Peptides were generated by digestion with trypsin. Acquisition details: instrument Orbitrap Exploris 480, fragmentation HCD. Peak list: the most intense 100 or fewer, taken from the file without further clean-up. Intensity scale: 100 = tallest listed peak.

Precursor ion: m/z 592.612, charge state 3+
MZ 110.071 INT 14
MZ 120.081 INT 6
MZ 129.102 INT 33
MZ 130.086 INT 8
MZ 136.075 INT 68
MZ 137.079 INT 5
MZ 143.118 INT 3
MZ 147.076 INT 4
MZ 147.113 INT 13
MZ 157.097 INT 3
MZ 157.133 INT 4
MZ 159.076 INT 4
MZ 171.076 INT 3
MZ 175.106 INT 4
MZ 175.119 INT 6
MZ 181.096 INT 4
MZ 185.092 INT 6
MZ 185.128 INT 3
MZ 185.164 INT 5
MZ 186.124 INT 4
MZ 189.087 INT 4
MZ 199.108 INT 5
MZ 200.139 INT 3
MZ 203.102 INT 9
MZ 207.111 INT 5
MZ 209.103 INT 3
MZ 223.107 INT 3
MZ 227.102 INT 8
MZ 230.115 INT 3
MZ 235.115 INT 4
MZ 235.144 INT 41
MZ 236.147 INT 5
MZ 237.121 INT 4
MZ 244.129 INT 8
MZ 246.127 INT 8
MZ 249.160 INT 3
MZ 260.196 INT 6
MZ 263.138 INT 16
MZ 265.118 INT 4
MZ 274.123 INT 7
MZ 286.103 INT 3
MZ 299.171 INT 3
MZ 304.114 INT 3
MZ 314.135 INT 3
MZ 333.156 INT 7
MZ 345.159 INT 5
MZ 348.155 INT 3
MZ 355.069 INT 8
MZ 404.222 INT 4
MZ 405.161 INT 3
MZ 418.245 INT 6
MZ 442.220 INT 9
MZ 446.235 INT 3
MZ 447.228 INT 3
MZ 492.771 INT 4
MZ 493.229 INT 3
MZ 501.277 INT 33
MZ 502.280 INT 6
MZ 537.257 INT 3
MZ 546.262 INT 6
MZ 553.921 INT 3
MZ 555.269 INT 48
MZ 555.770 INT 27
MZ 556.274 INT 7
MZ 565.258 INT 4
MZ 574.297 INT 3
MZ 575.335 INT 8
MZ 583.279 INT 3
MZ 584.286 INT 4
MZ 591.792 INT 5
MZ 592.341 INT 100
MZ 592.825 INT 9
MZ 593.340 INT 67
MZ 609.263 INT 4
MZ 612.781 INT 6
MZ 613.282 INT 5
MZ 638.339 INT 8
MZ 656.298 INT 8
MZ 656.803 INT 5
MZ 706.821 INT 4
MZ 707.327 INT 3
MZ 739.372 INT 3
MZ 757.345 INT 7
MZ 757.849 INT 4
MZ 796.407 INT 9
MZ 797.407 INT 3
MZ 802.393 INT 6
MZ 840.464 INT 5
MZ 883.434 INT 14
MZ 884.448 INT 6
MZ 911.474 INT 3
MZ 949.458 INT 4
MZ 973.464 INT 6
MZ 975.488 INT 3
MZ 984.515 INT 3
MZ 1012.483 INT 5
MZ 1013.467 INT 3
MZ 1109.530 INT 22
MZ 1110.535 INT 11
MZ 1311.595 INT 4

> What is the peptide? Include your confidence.
VYTTSDPESGTHPSAAR
Confidence: very high

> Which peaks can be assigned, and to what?
  175.119 y1
  404.222 y4
  501.277 y5
  638.339 y6
  739.372 y7
  796.407 y8
  883.434 y9
  442.220 y9²⁺
  1012.483 y10
  1109.530 y11
  555.269 y11²⁺
  612.781 y12²⁺
  1311.595 y13
  656.298 y13²⁺
  706.821 y14²⁺
  757.345 y15²⁺
  263.138 b2
  546.262 y11-H2O²⁺
  447.228 b4-H2O
  235.144 a2
  157.097 internal PS-CO
  159.076 internal GT
  171.076 internal TS-H2O
  175.106 internal TT-CO
  185.092 internal PS
  189.087 internal TS
  199.108 internal PE-CO
  203.102 internal TT
  227.102 internal PE
  230.115 internal SAA
  237.121 internal YT-CO
  265.118 internal YT
  286.103 internal TSD-H2O
  304.114 internal TSD
  314.135 internal PES
  405.161 internal TTSD
  609.263 internal PESGTH
  110.071 Imm-H
  136.075 Imm-Y
  137.079 Imm-Y M+1
  236.147 a2 M+1
  502.280 y5 M+1
  555.770 y11²⁺ M+1
  556.274 y11²⁺ M+2
  613.282 y12²⁺ M+1
  656.803 y13²⁺ M+1
  707.327 y14²⁺ M+1
  757.849 y15²⁺ M+1
  797.407 y8 M+1
  1110.535 y11 M+1

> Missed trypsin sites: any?
No missed sites.

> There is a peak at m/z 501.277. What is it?
You are looking at y5 at m/z 501.277, which corresponds to the last 5 residues (PSAAR), charge 1+.

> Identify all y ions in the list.
y1, y4, y5, y6, y7, y8, y9, y10, y11, y12, y13, y14 and y15.

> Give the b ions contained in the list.
b2.